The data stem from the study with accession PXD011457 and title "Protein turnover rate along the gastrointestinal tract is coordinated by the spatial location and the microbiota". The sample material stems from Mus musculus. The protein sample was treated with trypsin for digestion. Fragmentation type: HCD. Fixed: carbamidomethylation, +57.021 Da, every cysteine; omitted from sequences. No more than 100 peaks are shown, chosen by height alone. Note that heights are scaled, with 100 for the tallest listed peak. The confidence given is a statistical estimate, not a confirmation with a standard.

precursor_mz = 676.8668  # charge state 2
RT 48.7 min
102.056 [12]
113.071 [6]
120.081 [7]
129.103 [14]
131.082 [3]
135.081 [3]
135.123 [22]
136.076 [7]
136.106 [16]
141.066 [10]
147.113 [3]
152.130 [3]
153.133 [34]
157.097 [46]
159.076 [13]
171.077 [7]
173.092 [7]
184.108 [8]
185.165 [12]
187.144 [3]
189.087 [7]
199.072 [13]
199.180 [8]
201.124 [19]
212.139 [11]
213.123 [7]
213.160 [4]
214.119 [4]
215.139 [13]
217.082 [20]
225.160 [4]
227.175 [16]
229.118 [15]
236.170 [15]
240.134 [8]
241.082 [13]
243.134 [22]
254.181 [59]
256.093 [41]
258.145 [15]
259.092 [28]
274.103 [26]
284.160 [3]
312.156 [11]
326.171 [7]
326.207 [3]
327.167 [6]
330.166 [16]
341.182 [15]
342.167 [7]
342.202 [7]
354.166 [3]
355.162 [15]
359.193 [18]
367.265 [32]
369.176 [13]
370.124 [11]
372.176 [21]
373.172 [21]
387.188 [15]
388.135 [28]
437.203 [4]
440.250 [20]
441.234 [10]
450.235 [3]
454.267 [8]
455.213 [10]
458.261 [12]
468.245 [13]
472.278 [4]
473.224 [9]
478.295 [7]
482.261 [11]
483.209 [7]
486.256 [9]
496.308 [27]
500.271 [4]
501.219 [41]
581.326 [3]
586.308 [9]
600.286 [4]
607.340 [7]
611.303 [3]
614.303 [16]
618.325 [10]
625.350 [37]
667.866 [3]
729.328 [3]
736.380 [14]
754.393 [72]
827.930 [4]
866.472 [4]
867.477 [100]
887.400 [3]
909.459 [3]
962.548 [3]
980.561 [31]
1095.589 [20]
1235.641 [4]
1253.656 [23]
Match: VGTDLLEEEITK[+6.0201] (prob. 99%)
Modifications: a heavy SILAC label on K12; Precursor error: +0.9 ppm; Explained intensity: 79%; Organism: Mus musculus; Neutral mass: 1351.719 Da; Residues whose order the peaks leave open: none
Annotation: {"867.477": "y7", "754.393": "y6", "254.181": "y2", "157.097": "b2", "256.093": "int(GTD-H2O)", "501.219": "int(LEEE)", "625.350": "y5", "153.133": "y1", "367.265": "y3", "980.561": "y8", "388.135": "int(EEE)", "259.092": "int(EE)", "496.308": "y4", "274.103": "int(GTD)", "1253.656": "y11", "243.134": "int(LE)", "135.123": "y1-H2O", "373.172": "b4", "372.176": "int(LEE)", "217.082": "int(TD)", "1095.589": "y9", "201.124": "int(DL-CO)", "227.175": "int(LL)", "330.166": "int(TDL)", "136.106": "y1-NH3", "229.118": "int(DL)", "355.162": "b4-H2O", "258.145": "b3", "236.170": "y2-H2O", "387.188": "int(GTDL)", "129.103": "a2", "736.380": "y6-H2O", "468.245": "b5-H2O", "241.082": "int(EE-H2O)", "215.139": "int(IT)", "159.076": "int(GT)", "199.072": "int(TD-H2O)", "458.261": "a5", "102.056": "immonium E", "312.156": "int(TDL-H2O)", "370.124": "int(EEE-H2O)", "618.325": "y11-H2O^2", "141.066": "int(GT-H2O)", "486.256": "b5", "473.224": "int(EEIT)", "199.180": "int(LL-CO)", "240.134": "b3-H2O", "478.295": "y4-H2O", "342.202": "int(DLL)", "607.340": "y5-H2O", "189.087": "int(TD-CO)", "1235.641": "y11-H2O", "131.082": "int(GT-CO)", "581.326": "b6-H2O", "962.548": "y8-H2O", "354.166": "int(LEE-H2O)", "187.144": "int(IT-CO)", "667.866": "prec-H2O^2"}